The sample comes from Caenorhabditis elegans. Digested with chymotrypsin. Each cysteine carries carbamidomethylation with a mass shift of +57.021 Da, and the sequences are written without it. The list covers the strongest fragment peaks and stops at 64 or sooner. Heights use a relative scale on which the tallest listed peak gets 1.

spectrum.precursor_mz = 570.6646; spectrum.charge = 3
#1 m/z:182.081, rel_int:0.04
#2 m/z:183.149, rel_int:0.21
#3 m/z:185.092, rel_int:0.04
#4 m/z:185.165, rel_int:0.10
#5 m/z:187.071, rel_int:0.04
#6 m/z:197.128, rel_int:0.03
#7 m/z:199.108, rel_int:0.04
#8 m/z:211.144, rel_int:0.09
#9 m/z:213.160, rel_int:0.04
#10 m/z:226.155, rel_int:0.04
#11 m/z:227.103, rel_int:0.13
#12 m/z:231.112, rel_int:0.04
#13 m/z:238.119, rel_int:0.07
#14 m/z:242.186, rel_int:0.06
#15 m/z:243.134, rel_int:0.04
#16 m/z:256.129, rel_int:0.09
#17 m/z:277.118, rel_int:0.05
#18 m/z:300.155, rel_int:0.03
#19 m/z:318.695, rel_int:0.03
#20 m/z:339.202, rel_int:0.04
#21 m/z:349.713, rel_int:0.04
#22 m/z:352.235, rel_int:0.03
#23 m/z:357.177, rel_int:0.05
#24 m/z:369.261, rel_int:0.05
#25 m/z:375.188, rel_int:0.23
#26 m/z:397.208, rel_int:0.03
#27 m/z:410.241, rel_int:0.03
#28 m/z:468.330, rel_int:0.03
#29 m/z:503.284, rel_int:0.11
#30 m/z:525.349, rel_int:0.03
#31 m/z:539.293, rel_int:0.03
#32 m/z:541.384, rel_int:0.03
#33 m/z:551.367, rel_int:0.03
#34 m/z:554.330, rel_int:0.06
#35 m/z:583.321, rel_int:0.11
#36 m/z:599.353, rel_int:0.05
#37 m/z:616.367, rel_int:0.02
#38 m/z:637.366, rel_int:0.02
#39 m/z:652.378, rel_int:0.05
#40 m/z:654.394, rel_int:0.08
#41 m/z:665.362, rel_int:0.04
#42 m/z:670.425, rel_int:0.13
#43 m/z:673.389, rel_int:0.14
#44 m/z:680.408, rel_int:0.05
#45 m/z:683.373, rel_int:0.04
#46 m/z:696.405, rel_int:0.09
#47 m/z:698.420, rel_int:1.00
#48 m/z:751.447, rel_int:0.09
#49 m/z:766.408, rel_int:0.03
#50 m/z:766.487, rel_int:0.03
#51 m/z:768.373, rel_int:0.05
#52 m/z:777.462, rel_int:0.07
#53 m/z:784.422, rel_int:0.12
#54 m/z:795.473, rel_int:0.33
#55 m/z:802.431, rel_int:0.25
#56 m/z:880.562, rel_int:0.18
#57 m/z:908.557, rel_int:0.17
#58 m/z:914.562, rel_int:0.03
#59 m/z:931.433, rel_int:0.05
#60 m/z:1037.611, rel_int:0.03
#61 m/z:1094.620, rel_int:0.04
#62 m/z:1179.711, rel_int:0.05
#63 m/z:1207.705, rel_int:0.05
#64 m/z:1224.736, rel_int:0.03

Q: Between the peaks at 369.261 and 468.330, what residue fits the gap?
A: The two peaks differ by 99.069; this matches valine (V), residue mass 99.068.

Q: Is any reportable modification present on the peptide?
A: No, none to report.

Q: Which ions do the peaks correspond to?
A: y4 at 375.188, y5 at 503.284, y6 at 616.367, y7 at 673.389, y8 at 802.431, b2 at 213.160, b3 at 369.261, b4 at 468.330, b6 at 698.420, b6++ at 349.713, b7 at 795.473, b8 at 908.557, b10 at 1094.620, b11 at 1207.705, y4-H2O at 357.177, y8-H2O at 784.422, b3-NH3 at 352.235, b4-NH3++ at 226.155, b5-H2O at 551.367, b6-H2O at 680.408, b7-H2O at 777.462, b14-H2O++ at 751.447, a2 at 185.165, a6 at 670.425, a8 at 880.562, a11 at 1179.711, int PI-CO at 183.149, int PS at 185.092, int EG at 187.071, int EP-CO at 199.108, int PI at 211.144, int EP at 227.103, int PSA-H2O at 238.119, int LK at 242.186, int IE at 243.134, int PSA at 256.129, int IEG at 300.155, int PIEG at 397.208

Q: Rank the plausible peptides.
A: VLRVTEPIEGLKPSAT
Match probability: 0.99
Could also be: -

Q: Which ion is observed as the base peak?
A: m/z 698.420 corresponds to b6, i.e. the first 6 residues (VLRVTE), charge 1+.

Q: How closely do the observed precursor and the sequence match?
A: theoretical_mz=570.6647; error=-0.2 ppm.

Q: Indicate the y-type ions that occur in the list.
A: y4, y5, y6, y7 and y8.

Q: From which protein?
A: Calponin-homology (CH) domain-containing protein (fln-1, U4PBJ9), residues 631 to 646.